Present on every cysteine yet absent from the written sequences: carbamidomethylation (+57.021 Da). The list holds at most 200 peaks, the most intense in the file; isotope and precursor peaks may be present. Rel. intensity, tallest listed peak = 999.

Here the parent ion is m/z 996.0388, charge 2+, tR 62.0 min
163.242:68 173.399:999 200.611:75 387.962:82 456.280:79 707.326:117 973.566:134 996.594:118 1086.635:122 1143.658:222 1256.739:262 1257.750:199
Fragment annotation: 973.566 y9 | 1086.635 y10 | 1143.658 y11 | 1256.739 y12 | 1257.750 y12 M+1
Rank 1: YEGSGAGILGLTIAIEEVAK (tentative)
Precursor neutral mass: 1990.063 Da

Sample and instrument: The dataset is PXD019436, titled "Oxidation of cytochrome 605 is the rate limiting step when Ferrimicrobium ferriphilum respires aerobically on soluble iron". The sample analysed here came from Ferrimicrobium acidiphilum DSM 19497. The protein sample was treated with trypsin for digestion. Spectra were recorded on Orbitrap Fusion using HCD fragmentation.